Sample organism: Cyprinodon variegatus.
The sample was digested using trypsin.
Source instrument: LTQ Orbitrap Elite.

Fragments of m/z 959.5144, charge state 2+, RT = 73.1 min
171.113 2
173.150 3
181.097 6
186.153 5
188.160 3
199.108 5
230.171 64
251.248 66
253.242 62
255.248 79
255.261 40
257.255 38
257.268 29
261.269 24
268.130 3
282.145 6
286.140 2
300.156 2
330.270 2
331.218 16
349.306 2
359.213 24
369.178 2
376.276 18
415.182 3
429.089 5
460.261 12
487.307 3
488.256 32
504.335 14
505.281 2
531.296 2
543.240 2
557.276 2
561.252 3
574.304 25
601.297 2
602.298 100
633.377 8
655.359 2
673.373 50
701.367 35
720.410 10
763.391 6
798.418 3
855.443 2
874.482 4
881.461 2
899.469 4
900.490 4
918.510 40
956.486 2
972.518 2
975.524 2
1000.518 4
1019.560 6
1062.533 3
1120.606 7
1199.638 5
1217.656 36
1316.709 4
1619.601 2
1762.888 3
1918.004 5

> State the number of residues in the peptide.
Its length is 13 residues.

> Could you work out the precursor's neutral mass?
(m/z − 1.00728) × 2 = 1917.014 Da.

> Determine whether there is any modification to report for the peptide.
Affirmative: a TMT 6/10/11-plex tag on the N-terminus and a TMT 6/10/11-plex tag on K13.

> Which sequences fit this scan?
- (tmt)-EENVPTTPTSEQK(tmt) - 0.99

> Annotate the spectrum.
internal PT-CO: 171.113
internal PT-H2O: 181.097
internal PT: 199.108
whole tag: 230.171
internal PTS-H2O: 268.130
internal PTT-H2O: 282.145
internal PTS: 286.140
internal PTT: 300.156
a1: 331.218
b1: 359.213
y1: 376.276
internal PTSE: 415.182
a2: 460.261
y2-NH3: 487.307
b2: 488.256
y2: 504.335
internal PTSEQ: 543.240
a3: 574.304
b3: 602.298
y3: 633.377
a4: 673.373
b4: 701.367
y4: 720.410
b5: 798.418
b6-H2O: 881.461
b6: 899.469
y6: 918.510
a7: 972.518
b7: 1000.518
y7: 1019.560
y8: 1120.606
y9-H2O: 1199.638
y9: 1217.656